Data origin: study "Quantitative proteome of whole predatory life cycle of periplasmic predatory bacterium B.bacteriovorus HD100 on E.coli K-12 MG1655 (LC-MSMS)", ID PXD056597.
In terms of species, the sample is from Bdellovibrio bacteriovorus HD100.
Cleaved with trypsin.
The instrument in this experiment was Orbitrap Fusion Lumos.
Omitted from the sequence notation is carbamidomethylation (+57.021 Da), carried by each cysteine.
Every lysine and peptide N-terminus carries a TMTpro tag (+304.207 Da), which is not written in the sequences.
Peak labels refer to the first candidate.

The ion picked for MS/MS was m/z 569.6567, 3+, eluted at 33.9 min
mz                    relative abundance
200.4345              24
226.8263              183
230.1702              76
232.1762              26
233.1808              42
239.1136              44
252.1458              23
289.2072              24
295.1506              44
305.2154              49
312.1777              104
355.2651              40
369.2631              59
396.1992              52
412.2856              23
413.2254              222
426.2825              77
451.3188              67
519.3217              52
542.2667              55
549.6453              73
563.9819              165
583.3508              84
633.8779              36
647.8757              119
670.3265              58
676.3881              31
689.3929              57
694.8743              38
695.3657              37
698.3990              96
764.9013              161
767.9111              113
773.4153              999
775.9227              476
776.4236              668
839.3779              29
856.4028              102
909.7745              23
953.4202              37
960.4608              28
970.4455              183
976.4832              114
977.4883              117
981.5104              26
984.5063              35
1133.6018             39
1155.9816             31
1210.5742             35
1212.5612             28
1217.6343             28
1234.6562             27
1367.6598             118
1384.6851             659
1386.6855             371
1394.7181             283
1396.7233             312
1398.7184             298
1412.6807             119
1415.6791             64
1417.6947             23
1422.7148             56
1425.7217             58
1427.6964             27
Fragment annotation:
m/z 312.1777: y(2)
m/z 413.2254: y(3)
m/z 542.2667: y(4)
m/z 670.3265: y(5)
m/z 856.4028: y(6)
m/z 970.4455: y(7)
m/z 369.2631: b(1)(2+)
m/z 426.2825: b(2)(2+)
m/z 519.3217: b(3)(2+)
m/z 583.3508: b(4)(2+)
m/z 647.8757: b(5)(2+)
m/z 698.3990: b(6)(2+)
m/z 295.1506: y(2)-NH3
m/z 396.1992: y(3)-NH3
m/z 839.3779: y(6)-NH3
m/z 953.4202: y(7)-NH3
m/z 689.3929: b(6)-H2O(2+)
m/z 563.9819: precursor-NH3(3+)
m/z 305.2154: intact tag
Top hit: KNWQETHR
Certainty: very strong, 99%
Modified residues: only the fixed ones
Elemental formula: C63[13C]14H121N19[15N]4O20
Calculated monoisotopic mass: 1705.9509 Da
Error: -1.6 ppm
Intensity explained: 21%
Bond coverage: 6 of 7
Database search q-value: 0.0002
Observed mass: 1705.948 Da
Order taken from the database: H7-R8